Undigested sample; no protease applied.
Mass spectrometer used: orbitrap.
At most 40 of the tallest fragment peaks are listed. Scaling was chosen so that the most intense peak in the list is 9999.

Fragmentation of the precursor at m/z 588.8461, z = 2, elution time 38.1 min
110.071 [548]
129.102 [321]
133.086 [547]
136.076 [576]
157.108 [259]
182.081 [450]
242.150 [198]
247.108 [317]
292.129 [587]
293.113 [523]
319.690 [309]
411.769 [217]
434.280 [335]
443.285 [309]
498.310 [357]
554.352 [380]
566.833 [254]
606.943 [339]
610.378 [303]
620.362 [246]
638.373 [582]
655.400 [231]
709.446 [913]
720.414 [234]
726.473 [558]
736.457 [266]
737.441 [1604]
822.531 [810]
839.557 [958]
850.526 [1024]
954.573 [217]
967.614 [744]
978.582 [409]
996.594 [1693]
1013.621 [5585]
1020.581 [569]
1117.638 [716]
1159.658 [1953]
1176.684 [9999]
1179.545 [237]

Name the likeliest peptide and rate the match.
1. RQIRTVIQY: 0.99

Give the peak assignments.
136.076 is immonium Y | 182.081 is y1 | 292.129 is y2-H2O | 293.113 is y2-NH3 | 319.690 is b5-NH3 2+ | 434.280 is b7 2+ | 498.310 is b8 2+ | 554.352 is b4 | 638.373 is b5-NH3 | 655.400 is b5 | 736.457 is b6-H2O | 737.441 is b6-NH3 | 850.526 is b7-NH3 | 978.582 is b8-NH3 | 1020.581 is y8 | 1176.684 is prec

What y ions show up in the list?
y1 and y8.

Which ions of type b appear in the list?
b4, b5, b7 and b8.